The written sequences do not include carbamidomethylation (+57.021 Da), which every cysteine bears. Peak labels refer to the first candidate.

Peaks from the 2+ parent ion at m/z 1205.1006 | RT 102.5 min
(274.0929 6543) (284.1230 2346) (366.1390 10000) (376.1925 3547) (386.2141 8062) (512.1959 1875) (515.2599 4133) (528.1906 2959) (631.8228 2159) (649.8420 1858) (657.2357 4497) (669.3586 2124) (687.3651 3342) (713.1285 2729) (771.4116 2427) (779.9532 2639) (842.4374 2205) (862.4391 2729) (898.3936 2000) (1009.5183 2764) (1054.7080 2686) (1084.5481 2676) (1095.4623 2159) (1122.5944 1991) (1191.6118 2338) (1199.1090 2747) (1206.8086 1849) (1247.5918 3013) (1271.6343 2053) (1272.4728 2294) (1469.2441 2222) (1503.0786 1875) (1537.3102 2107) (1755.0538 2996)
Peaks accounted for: 386.2141 is y3 +PNR | 515.2599 is y4 +E | 862.4391 is y7 +SFL | 1009.5183 is y8 +F | 1122.5944 is y9 +L
Top hit: TLVDEEELMNLLFSFLEPNR, 0.75; alternatively TLVEDEELMNLLFSFLEPNR, 0.10
Another sequence also explains some of the peaks.
Observed mass: 2408.187 Da

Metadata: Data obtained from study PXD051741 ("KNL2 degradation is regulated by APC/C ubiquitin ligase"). The sample material stems from Arabidopsis thaliana. Sample details: extract: IgG bead affinity purification, in-gel tryptic digest. Cleaved with trypsin. The mass spectrometer used for acquisition was maXis.